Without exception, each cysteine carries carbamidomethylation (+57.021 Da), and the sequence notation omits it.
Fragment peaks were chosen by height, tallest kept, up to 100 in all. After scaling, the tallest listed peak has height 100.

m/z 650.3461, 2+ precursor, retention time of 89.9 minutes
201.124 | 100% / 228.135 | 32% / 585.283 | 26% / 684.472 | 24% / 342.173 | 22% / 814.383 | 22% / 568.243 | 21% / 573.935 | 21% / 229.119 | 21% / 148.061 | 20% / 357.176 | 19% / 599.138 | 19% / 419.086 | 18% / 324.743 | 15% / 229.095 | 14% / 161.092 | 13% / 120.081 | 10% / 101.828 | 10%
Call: DILNEINNLIE [good, 90%]
PTMs: none | Calculated mass: 1298.6718 Da | Precursor error: +4.5 ppm | Intensity explained: 44% | Bond coverage: 3 of 10 | Precursor neutral mass: 1298.678 Da | Residues whose order the peaks leave open: D1-I2, L3-E5, I6-I10
What each peak is:
m/z 148.06: y1
m/z 201.12: a2
m/z 229.12: b2
m/z 357.18: int(LNE)
m/z 585.28: b5

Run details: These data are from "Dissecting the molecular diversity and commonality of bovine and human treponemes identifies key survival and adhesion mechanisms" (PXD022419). The sample: material: cell pellet. Digest: trypsin. Instrument = Q Exactive.